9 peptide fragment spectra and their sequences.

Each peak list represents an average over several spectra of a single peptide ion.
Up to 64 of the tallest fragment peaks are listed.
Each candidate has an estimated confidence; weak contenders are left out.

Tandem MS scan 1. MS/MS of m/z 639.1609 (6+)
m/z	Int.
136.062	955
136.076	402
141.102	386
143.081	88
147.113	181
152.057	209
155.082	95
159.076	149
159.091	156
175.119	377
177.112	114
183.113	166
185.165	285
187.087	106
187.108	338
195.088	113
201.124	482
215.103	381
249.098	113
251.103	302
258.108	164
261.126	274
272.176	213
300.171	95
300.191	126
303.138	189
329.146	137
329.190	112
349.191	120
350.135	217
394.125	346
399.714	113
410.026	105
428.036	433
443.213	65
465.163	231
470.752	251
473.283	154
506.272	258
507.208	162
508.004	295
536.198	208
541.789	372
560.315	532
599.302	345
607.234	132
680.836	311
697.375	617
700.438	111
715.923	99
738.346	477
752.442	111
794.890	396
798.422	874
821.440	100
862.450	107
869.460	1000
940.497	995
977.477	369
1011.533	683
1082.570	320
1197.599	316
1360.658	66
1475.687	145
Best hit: SQMPERNLAVIEGFVSRIDVLDYDAAAATHSGQIR, 90%
PTMs: none
Intensity explained: 62%
Peaks accounted for: 136.076 -> immonium Y; 143.081 -> int AA; 175.119 -> y1; 187.108 -> int VS; 215.103 -> int DV; 258.108 -> int DAA; 329.146 -> int DAAA; 349.191 -> y6^2; 350.135 -> int YDA; 394.125 -> int DYD; 399.714 -> y7^2; 443.213 -> int DVLD; 465.163 -> int DYDA; 470.752 -> y9^2; 473.283 -> y4; 506.272 -> y10^2; 507.208 -> int LDYD; 541.789 -> y11^2; 560.315 -> y5; 599.302 -> y12^2; 680.836 -> y13^2; 697.375 -> y6; 738.346 -> y14^2; 794.890 -> y15^2; 798.422 -> y7; 869.460 -> y8; 940.497 -> y9; 1011.533 -> y10; 1082.570 -> y11; 1197.599 -> y12; 1360.658 -> y13; 1475.687 -> y14

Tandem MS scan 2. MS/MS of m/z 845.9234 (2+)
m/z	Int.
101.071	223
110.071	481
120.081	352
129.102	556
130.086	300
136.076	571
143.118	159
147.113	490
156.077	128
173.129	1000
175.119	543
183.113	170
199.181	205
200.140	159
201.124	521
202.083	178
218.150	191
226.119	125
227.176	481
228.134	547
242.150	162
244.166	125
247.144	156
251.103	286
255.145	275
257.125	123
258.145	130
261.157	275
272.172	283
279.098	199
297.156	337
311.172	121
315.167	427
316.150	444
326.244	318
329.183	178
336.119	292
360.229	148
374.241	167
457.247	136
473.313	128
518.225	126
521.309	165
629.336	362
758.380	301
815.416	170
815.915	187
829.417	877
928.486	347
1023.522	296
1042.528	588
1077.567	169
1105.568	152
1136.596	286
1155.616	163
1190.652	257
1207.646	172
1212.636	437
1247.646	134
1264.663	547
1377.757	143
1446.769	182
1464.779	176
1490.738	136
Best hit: SIDYGLNVAEATNAPR, 99%
PTMs: none
Intensity explained: 40%
Source protein: Glutathione hydrolase proenzyme (ggt, P18956)
Species: Escherichia coli
Peaks accounted for: 136.076 -> immonium Y; 173.129 -> a2; 175.119 -> y1; 183.113 -> b2-H2O; 201.124 -> b2; 255.145 -> y2-NH3; 272.172 -> y2; 316.150 -> b3; 336.119 -> int DYG; 518.225 -> b5-H2O; 629.336 -> y6; 758.380 -> y7; 829.417 -> y8; 928.486 -> y9; 1042.528 -> y10; 1155.616 -> y11; 1212.636 -> y12

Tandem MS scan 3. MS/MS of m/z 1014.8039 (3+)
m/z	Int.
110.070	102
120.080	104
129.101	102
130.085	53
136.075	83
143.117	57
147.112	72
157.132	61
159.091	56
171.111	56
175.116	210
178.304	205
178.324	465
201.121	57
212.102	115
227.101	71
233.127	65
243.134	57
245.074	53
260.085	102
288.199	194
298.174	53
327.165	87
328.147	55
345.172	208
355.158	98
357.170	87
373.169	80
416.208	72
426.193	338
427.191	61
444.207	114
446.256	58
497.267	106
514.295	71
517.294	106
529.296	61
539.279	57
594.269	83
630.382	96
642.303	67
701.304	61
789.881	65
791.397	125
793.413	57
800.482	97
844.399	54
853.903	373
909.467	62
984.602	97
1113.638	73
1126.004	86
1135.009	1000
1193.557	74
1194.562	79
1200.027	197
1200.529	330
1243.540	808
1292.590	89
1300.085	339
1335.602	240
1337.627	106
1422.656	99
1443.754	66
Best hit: SN[Deamidated]GLAISMPYWDERVEAMAENYPEIR, 90%
PTMs: deamidation on N2
Intensity explained: 56%
Source protein: D-malate dehydrogenase [decarboxylating] (dmlA, P76251)
Species: Escherichia coli
Peaks accounted for: 136.075 -> immonium Y; 143.117 -> int GL-CO; 159.091 -> immonium W; 171.111 -> int GL; 175.116 -> y1; 201.121 -> int IS; 227.101 -> int PE; 243.134 -> int EI; 245.074 -> int DE; 260.085 -> b3; 288.199 -> y2; 345.172 -> a4; 355.158 -> b4-H2O; 357.170 -> int N[Deamidated]GLA; 373.169 -> b4; 416.208 -> a5; 426.193 -> b5-H2O; 427.191 -> b5-H2O 13C; 444.207 -> b5; 497.267 -> y4-NH3; 514.295 -> y4; 539.279 -> b6-H2O; 791.397 -> y6; 853.903 -> y14^2; 1126.004 -> y18-NH3^2; 1193.557 -> y10; 1194.562 -> y10 13C; 1200.027 -> y19^2; 1200.529 -> y19^2 13C; 1243.540 -> y20^2; 1300.085 -> y21^2; 1335.602 -> y22^2

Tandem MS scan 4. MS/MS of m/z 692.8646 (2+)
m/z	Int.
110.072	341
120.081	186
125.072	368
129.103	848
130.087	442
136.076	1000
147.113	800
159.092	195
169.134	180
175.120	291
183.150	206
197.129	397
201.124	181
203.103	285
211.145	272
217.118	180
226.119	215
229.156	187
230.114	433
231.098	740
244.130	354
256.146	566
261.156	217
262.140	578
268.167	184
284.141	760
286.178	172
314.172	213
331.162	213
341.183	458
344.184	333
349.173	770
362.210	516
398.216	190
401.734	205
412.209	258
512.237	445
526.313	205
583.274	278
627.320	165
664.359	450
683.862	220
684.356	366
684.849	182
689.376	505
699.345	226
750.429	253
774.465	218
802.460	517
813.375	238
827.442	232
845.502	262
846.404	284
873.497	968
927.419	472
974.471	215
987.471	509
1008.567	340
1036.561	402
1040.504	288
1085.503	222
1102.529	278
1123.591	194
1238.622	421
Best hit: RNALAYLAYSDK, 99%
PTMs: none
Intensity explained: 46%
Source protein: Protein CreA (creA, P0AE91)
Species: Escherichia coli
Peaks accounted for: 129.103 -> y1-H2O; 130.087 -> y1-NH3; 136.076 -> immonium Y; 147.113 -> y1; 244.130 -> y2-H2O; 262.140 -> y2; 331.162 -> y3-H2O; 349.173 -> y3; 401.734 -> b7^2; 512.237 -> y4; 526.313 -> b5; 583.274 -> y5; 683.862 -> precursor-H2O^2; 684.356 -> precursor-NH3^2; 684.849 -> precursor-NH3^2 13C; 689.376 -> b6; 774.465 -> a7; 802.460 -> b7; 845.502 -> a8; 873.497 -> b8; 1008.567 -> a9; 1036.561 -> b9; 1123.591 -> b10; 1238.622 -> b11

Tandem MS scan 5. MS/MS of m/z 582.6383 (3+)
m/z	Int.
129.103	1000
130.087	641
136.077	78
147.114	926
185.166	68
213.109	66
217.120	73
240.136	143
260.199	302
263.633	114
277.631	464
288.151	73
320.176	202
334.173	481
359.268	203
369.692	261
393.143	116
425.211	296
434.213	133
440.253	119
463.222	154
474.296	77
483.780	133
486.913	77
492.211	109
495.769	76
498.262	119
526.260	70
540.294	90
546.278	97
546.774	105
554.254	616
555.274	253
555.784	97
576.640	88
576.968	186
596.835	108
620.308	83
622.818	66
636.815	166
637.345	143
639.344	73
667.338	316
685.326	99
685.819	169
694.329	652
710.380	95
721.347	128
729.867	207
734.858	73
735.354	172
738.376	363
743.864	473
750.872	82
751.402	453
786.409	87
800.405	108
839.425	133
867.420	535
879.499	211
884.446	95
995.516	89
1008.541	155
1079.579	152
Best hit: RMHELAEKNYDVIK, 99%
PTMs: none
Intensity explained: 85%
Source protein: Threonine--tRNA ligase (thrS, P0A8M3)
Species: Escherichia coli
Peaks accounted for: 129.103 -> y1-H2O; 130.087 -> y1-NH3; 136.077 -> immonium Y; 147.114 -> y1; 213.109 -> b3^2; 260.199 -> y2; 277.631 -> b4^2; 288.151 -> b2; 334.173 -> b5^2; 359.268 -> y3; 369.692 -> b6^2; 393.143 -> int NYD; 425.211 -> b3; 434.213 -> b7^2; 440.253 -> y7^2; 474.296 -> y4; 492.211 -> int NYDV; 495.769 -> y8-H2O^2; 498.262 -> b8^2; 526.260 -> a4; 540.294 -> y9^2; 546.278 -> b9-H2O^2; 546.774 -> b9-NH3^2; 554.254 -> b4; 576.640 -> precursor-H2O^3; 576.968 -> precursor-NH3^3; 596.835 -> y10^2; 636.815 -> b10^2; 639.344 -> a5; 667.338 -> b5; 685.326 -> b11-H2O^2; 685.819 -> b11-NH3^2; 694.329 -> b11^2; 710.380 -> a6; 721.347 -> b6-NH3; 734.858 -> b12-H2O^2; 735.354 -> b12-NH3^2; 738.376 -> b6; 743.864 -> b12^2; 751.402 -> y6; 786.409 -> y13-H2O^2; 800.405 -> b13^2; 839.425 -> a7; 867.420 -> b7; 879.499 -> y7; 995.516 -> b8; 1008.541 -> y8; 1079.579 -> y9

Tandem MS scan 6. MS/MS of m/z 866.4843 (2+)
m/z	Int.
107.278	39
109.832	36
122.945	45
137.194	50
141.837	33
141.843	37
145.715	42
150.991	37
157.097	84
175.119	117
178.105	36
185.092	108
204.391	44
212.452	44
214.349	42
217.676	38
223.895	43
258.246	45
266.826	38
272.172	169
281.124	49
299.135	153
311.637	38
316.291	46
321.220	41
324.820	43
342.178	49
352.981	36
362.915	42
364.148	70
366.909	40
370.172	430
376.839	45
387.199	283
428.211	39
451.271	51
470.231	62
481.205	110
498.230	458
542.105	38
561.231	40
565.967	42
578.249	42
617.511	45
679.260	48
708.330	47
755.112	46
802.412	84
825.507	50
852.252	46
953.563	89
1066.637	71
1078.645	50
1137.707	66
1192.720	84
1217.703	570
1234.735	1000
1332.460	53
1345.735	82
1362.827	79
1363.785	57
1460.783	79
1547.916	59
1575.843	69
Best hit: SPNAQPALQAVINRPR, 99%
PTMs: none
Intensity explained: 60%
Source protein: Type I restriction enzyme EcoKI endonuclease subunit (hsdR, P08956)
Species: Escherichia coli
Peaks accounted for: 157.097 -> a2; 175.119 -> y1; 185.092 -> b2; 272.172 -> y2; 281.124 -> b3-H2O; 299.135 -> b3; 342.178 -> a4; 370.172 -> b4; 470.231 -> a5; 481.205 -> b5-NH3; 498.230 -> b5; 578.249 -> b6-NH3; 825.507 -> y7; 953.563 -> y8; 1066.637 -> y9; 1217.703 -> y11-NH3; 1234.735 -> y11; 1460.783 -> b14

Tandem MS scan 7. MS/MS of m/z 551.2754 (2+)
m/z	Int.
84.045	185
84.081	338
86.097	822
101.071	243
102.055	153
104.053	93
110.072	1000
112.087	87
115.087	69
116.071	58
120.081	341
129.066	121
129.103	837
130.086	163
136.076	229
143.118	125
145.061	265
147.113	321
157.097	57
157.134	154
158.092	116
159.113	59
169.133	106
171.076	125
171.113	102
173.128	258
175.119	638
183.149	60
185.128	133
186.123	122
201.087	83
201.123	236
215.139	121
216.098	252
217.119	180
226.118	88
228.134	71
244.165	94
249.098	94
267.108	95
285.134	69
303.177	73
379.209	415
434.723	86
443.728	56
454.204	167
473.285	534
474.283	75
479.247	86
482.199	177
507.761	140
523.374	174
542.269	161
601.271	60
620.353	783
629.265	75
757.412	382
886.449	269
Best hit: SGAEHFGLQR, 99%
PTMs: none
Intensity explained: 67%
Source protein: tRNA pseudouridine synthase C (truC, P0AA41)
Species: Escherichia coli
Peaks accounted for: 84.045 -> immonium E-H2O; 86.097 -> immonium L/I; 101.071 -> immonium Q; 102.055 -> immonium E; 110.072 -> immonium H; 112.087 -> immonium R-NH3; 120.081 -> immonium F; 129.066 -> int GA; 143.118 -> int GL-CO; 145.061 -> b2; 158.092 -> y1-NH3; 171.113 -> int GL; 175.119 -> y1; 201.087 -> int AE; 216.098 -> b3; 249.098 -> int EH-H2O; 267.108 -> int EH; 285.134 -> int HF; 303.177 -> y2; 379.209 -> y6^2; 434.723 -> y7-H2O^2; 443.728 -> y7^2; 454.204 -> a5; 473.285 -> y4; 474.283 -> y4 13C; 479.247 -> y8^2; 482.199 -> b5; 507.761 -> y9^2; 542.269 -> precursor-H2O^2; 601.271 -> a6; 620.353 -> y5; 629.265 -> b6; 757.412 -> y6; 886.449 -> y7

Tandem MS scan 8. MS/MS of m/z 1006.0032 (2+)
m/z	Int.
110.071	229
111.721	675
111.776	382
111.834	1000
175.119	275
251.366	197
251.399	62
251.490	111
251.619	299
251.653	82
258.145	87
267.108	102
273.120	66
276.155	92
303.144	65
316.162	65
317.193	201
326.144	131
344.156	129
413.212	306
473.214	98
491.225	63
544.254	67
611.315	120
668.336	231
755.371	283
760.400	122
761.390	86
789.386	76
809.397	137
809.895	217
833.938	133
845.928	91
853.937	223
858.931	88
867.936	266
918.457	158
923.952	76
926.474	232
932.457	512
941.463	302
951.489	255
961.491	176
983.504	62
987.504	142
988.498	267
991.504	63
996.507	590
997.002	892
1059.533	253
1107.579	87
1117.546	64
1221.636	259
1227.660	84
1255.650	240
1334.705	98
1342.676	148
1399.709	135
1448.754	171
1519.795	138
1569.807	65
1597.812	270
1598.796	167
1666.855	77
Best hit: SAGGAFAN[Deamidated]INRPVSGPTHEK, 85%; SAGGAFANIN[Deamidated]RPVSGPTHEK, 10%
The site of the modification is ambiguous.
PTMs: deamidation on N8
Intensity explained: 29%
Source protein: Disulfide-bond oxidoreductase YghU (yghU, Q46845)
Species: Escherichia coli
Peaks accounted for (best match): 110.071 -> immonium H; 258.145 -> y2-H2O; 273.120 -> b4; 276.155 -> y2; 316.162 -> a5; 326.144 -> b5-H2O; 344.156 -> b5; 413.212 -> y3; 473.214 -> b6-H2O; 491.225 -> b6; 544.254 -> b7-H2O; 611.315 -> y5; 668.336 -> y6; 755.371 -> y7; 918.457 -> y18-NH3^2; 923.952 -> b19-H2O^2; 951.489 -> y9; 997.002 -> precursor-H2O^2; 1221.636 -> y11; 1598.796 -> b17

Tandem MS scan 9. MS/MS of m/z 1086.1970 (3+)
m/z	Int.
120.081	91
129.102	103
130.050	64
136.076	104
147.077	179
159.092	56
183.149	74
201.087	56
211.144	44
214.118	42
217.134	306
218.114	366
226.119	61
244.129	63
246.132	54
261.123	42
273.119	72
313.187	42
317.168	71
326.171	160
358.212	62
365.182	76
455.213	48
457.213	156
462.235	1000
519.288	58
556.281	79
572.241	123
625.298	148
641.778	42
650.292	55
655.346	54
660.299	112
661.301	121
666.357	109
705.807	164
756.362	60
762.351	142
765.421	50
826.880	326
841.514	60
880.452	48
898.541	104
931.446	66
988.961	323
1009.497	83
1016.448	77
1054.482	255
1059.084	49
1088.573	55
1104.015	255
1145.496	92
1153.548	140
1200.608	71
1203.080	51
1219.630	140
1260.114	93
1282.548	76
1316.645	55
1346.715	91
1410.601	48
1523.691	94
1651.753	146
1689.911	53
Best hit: RGQDDAIMEEHQIQPIDMVVVNLYPFAQ, 99%
PTMs: none
Intensity explained: 68%
Source protein: Bifunctional purine biosynthesis protein PurH (purH, P15639)
Species: Escherichia coli
Peaks accounted for: 120.081 -> immonium F; 130.050 -> y1-NH3; 136.076 -> immonium Y; 147.077 -> y1; 183.149 -> int PI-CO; 201.087 -> y2-NH3; 211.144 -> int PI; 214.118 -> int VN; 218.114 -> y2; 226.119 -> int QP; 261.123 -> int YP; 313.187 -> int VVN; 326.171 -> int PID; 365.182 -> y3; 457.213 -> b4; 462.235 -> y4; 556.281 -> int PIDMV; 572.241 -> b5; 625.298 -> y5; 641.778 -> b11^2; 655.346 -> int PIDMVV; 705.807 -> b12^2; 756.362 -> b7; 762.351 -> b13^2; 931.446 -> b16^2; 988.961 -> b17^2; 1016.448 -> b9; 1054.482 -> b18^2; 1104.015 -> b19^2; 1145.496 -> b10; 1153.548 -> b20^2; 1203.080 -> b21^2; 1260.114 -> b22^2; 1282.548 -> b11; 1316.645 -> b23^2; 1410.601 -> b12; 1523.691 -> b13; 1651.753 -> b14

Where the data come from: The biological material was derived from Escherichia coli. Fragmentation was done with HCD.